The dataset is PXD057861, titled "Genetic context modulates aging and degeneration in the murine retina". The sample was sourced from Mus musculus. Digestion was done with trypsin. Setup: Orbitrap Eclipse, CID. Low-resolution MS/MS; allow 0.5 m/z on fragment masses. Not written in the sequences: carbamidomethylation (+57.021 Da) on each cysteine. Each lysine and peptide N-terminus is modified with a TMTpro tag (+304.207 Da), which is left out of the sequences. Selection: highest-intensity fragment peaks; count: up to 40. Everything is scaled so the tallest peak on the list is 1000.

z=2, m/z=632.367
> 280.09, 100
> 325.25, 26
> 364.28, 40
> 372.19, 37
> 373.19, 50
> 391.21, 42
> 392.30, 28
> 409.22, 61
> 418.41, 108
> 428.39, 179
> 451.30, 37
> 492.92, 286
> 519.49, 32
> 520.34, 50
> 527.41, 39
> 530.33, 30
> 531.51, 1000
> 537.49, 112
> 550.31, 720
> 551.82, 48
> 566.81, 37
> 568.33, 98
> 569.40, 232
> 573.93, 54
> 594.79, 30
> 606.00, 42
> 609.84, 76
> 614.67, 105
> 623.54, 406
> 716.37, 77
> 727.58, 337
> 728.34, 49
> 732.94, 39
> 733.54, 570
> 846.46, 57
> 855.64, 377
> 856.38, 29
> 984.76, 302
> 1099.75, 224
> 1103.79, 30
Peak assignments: 280.09 -> y2+ +NF | 409.22 -> y3+ +E | 537.49 -> y4+ +Q | 733.54 -> y6+ +PV | 846.46 -> y7+ +L | 418.41 -> b1+ +L | 531.51 -> b2+ +L | 727.58 -> b4+ +PV | 855.64 -> b5+ +Q | 984.76 -> b6+ +E | 391.21 -> y3-H2O+ | 520.34 -> y4-NH3+ | 716.37 -> y6-NH3+ | 623.54 -> p-H2O++
Top candidate: LLPVQENF, probability 99%
Modified residues: only the fixed ones | Backbone bonds with an ion: 5 of 7 | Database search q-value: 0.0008 | Cleavage: one end was not made by the enzyme | Stretches of unproven order: P3-V4, N7-F8